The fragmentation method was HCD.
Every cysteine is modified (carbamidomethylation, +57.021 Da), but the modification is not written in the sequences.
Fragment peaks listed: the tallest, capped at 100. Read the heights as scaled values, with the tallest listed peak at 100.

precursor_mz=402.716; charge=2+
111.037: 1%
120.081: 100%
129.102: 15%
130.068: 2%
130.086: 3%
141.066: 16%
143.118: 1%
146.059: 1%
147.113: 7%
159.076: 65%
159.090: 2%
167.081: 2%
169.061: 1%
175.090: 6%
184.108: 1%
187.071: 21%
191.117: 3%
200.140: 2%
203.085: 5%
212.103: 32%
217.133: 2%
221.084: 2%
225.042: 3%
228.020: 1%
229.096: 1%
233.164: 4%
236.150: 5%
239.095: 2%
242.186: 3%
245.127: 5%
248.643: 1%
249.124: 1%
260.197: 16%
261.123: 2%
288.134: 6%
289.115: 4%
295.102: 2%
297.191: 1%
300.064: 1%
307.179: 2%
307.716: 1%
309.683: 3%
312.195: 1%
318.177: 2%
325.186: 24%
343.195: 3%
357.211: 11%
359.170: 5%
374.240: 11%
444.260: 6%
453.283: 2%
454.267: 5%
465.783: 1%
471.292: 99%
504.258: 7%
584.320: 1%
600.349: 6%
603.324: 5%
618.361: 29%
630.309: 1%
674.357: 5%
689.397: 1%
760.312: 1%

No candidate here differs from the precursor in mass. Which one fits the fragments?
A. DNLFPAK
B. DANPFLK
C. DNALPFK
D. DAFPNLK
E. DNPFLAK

Option D, DAFPNLK. Matched b and y ions: 2 for A, 6 for B, 2 for C, 9 for D and 2 for E.

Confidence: 0.99
Matched peaks:
imm(F)	120.08
y1-H2O	129.10
y1-NH3	130.09
y1	147.11
a2	159.08
b2-H2O	169.06
internal PN-CO	184.11
b2	187.07
internal PN	212.10
internal FP-CO	217.13
y4++	236.15
y2-H2O	242.19
internal FP	245.13
y2	260.20
y5++	309.68
internal PNL	325.19
y3-NH3	357.21
internal FPN	359.17
y3	374.24
y4-H2O	453.28
y4-NH3	454.27
y4	471.29
y5	618.36
y6	689.40